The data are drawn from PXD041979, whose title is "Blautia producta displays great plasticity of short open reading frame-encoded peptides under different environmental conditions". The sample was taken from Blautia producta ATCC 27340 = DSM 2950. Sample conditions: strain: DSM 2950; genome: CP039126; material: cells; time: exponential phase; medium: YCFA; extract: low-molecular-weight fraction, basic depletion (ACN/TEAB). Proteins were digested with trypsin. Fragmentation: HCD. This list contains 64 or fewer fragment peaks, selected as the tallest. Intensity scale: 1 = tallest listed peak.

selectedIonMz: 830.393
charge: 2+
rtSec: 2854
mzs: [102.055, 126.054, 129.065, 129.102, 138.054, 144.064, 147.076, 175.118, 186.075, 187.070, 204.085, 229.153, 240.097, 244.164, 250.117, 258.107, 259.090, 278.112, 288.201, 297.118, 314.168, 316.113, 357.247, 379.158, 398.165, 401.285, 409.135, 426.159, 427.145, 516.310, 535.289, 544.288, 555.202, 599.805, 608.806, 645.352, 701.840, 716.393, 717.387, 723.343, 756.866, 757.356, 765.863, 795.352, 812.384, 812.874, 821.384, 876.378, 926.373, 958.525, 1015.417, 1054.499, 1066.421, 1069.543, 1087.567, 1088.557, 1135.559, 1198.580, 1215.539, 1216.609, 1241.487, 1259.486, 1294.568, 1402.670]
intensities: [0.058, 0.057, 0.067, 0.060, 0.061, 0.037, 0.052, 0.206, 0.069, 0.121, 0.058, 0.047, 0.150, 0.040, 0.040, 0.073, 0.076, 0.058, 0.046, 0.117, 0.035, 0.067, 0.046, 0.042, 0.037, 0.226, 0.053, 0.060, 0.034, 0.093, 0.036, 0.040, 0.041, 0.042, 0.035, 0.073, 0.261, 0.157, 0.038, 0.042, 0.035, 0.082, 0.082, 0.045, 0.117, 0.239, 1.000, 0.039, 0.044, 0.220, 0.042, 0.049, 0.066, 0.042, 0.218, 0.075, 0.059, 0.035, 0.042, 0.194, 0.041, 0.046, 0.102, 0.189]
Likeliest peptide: EQGEEEKNAEDLIR
Assignment confidence: confident
PTMs: none; Elemental formula: C67H110N20O29; Monoisotopic mass: 1658.7748 Da; Intensity explained: 69%; Bonds covered: 11 of 13; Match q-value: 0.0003; From protein: Ferritin (GXM18_18780, A0ABX6JB43); Taxon: Blautia producta; Order taken from the database: G3-E4, K7-N8
Explained peaks:
- y(1)+, 175.118
- y(2)+, 288.201
- y(3)+, 401.285
- y(4)+, 516.310
- y(5)+, 645.352
- y(6)+, 716.393
- y(8)+, 958.525
- y(9)+, 1087.567
- y(9)++, 544.288
- y(10)+, 1216.609
- y(10)++, 608.806
- y(12)+, 1402.670
- y(12)++, 701.840
- y(13)++, 765.863
- b(2)+, 258.107
- b(9)+, 1015.417
- b(11)+, 1259.486
- y(10)-H2O++, 599.805
- y(13)-H2O++, 756.866
- y(13)-NH3++, 757.356
- b(2)-H2O+, 240.097
- b(3)-H2O+, 297.118
- b(4)-H2O+, 426.159
- b(4)-NH3+, 427.145
- b(5)-H2O+, 555.202
- b(8)-H2O+, 926.373
- b(11)-H2O+, 1241.487
- a(1)+, 102.055
- prec-H2O++, 821.384
- GE internal, 187.070
- EE internal, 259.090
- GEE internal, 316.113